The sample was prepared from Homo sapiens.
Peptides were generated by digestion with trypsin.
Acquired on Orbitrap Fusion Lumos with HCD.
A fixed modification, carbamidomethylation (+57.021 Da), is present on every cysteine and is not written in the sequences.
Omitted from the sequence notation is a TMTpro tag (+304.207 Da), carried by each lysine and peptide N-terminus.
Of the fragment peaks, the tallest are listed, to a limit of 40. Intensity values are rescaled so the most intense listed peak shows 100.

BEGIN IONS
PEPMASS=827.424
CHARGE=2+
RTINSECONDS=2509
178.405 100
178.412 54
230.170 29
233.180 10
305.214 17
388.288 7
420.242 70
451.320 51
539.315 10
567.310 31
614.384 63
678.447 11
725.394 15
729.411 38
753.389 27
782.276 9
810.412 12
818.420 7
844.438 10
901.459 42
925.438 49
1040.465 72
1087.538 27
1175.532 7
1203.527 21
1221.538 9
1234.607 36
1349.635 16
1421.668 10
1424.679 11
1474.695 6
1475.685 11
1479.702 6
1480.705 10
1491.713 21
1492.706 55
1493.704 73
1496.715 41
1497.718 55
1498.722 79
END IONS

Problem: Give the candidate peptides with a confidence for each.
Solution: DFWGDDYK
Probability correct: 0.99

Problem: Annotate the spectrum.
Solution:
* 305.214 = cleaved tag
* 420.242 = b1
* 451.320 = y1
* 539.315 = a2
* 567.310 = b2
* 614.384 = y2
* 725.394 = a3
* 729.411 = y3
* 753.389 = b3
* 810.412 = b4
* 818.420 = precursor-H2O²⁺
* 844.438 = y4
* 901.459 = y5
* 925.438 = b5
* 1040.465 = b6
* 1087.538 = y6
* 1175.532 = a7
* 1203.527 = b7
* 1234.607 = y7

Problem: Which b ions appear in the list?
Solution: b1, b2, b3, b4, b5, b6 and b7.